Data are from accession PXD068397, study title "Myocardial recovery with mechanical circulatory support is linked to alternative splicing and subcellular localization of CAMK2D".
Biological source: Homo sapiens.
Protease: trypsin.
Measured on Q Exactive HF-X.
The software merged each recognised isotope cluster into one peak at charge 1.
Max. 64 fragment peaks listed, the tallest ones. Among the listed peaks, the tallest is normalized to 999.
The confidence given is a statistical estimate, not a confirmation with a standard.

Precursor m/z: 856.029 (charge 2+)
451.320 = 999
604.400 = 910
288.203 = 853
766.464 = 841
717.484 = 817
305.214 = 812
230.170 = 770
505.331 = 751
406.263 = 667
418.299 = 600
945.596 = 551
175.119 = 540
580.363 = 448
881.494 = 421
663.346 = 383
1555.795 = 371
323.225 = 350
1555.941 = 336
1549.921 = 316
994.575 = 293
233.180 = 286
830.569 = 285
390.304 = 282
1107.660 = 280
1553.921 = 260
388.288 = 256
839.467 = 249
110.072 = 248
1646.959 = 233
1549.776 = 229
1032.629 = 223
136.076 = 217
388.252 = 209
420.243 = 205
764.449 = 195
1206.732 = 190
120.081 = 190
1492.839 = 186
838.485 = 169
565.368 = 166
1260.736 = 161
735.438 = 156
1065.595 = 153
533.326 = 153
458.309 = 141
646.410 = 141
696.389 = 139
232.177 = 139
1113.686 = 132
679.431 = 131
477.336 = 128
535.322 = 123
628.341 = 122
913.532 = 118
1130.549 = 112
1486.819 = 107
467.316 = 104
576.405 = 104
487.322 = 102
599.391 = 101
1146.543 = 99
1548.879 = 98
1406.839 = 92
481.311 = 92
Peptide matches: {"(tmtpro)-TVVLLDSVEK(tmtpro)": "99%"}
Chemical formula: C65[13C]14H137N13[15N]4O23; Monoisotopic mass: 1710.0424 Da; Share of listed intensity explained: 47%; Cleavages seen: 9 of 9; From protein: Vacuolar protein sorting-associated protein 8 homolog (VPS8, Q8N3P4); Organism: Homo sapiens; Neutral mass: 1710.043 Da; Order not fixed by the main ion series: none
Peaks accounted for: 305.214 -> intact tag | 406.263 -> b1 | 451.320 -> y1 | 477.336 -> a2 | 487.322 -> b2-H2O | 505.331 -> b2 | 576.405 -> a3 | 580.363 -> y2 | 604.400 -> b3 | 679.431 -> y3 | 717.484 -> b4 | 766.464 -> y4 | 830.569 -> b5 | 881.494 -> y5 | 945.596 -> b6 | 994.575 -> y6 | 1032.629 -> b7 | 1107.660 -> y7 | 1113.686 -> b8-H2O | 1206.732 -> y8 | 1260.736 -> b9